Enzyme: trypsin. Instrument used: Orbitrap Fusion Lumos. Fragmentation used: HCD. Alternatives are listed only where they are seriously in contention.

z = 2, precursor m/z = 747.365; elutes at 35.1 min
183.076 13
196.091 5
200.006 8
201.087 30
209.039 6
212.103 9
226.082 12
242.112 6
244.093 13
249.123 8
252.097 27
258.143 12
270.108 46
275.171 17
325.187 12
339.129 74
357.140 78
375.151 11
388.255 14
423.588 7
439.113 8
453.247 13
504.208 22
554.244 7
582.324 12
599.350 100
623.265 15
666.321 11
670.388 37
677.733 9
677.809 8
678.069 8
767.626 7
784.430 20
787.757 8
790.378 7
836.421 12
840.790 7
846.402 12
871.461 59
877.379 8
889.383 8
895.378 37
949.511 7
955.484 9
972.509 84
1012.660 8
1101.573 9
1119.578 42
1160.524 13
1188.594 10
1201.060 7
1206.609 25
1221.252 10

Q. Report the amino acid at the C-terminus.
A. K (lysine).

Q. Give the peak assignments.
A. 275.17 y2, 388.26 y3, 599.35 y5, 670.39 y6, 784.43 y7, 871.46 y8, 972.51 y9, 1119.58 y10, 1206.61 y11, 201.09 b2, 375.15 b4, 623.27 b6, 895.38 b9, 258.14 y2-17, 582.32 y5-17, 955.48 y9-17, 1101.57 y10-18, 1188.59 y11-18, 183.08 b2-18, 270.11 b3-18, 357.14 b4-18, 504.21 b5-18, 212.10 internal-PN, 249.12 internal-FT, 325.19 internal-PNL, 453.25 internal-PNLQ

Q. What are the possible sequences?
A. [+42.0106]-ASSSFTSNAPNLQK [0.99]

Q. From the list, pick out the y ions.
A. y2, y3, y5, y6, y7, y8, y9, y10 and y11.